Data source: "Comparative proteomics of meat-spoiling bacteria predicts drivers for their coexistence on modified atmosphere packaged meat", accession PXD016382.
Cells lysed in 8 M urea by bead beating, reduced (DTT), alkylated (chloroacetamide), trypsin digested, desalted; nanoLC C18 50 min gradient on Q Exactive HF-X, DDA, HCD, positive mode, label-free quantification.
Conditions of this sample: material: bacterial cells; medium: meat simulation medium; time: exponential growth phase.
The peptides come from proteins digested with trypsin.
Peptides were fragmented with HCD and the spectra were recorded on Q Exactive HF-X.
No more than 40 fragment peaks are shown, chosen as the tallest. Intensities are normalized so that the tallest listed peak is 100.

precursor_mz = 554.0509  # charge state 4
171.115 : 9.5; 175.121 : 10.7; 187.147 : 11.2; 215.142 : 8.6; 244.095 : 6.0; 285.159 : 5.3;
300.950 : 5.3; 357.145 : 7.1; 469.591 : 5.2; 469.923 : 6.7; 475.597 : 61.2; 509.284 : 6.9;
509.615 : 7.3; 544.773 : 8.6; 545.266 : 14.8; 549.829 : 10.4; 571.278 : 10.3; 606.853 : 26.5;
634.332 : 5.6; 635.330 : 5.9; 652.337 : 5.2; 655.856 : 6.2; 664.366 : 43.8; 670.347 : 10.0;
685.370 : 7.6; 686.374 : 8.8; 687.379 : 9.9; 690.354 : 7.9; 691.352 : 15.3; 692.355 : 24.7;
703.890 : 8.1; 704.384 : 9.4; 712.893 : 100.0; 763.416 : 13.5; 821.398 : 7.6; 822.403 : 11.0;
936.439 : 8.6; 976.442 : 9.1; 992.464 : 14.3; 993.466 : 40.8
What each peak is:
  175.121 y1 +R
  549.829 y10^2
  606.853 y11^2 +N
  664.366 y12^2 +N[+0.9840]
  712.893 y13^2 +P
  475.597 y13^3
  763.416 y14^2 +T
  509.284 y14^3
  215.142 b2 +LT
  655.856 y12-NH3^2
  703.890 y13-H2O^2
  704.384 y13-NH3^2
  571.278 b6-H2O
  670.347 b7-H2O
  187.147 a2
  509.615 y14^3+i
First choice: LTDGTTVTPN[+0.9840]NTASRPSKPVR (confidence 85%)
Elemental formula: C92H157N29O34
Monoisotopic mass: 2212.1448 Da
Precursor error: +13.4 ppm
Bonds covered: 7 of 20
Source protein: Translation initiation factor IF-2 (infB, A0AB35FX10)
Observed mass: 2212.174 Da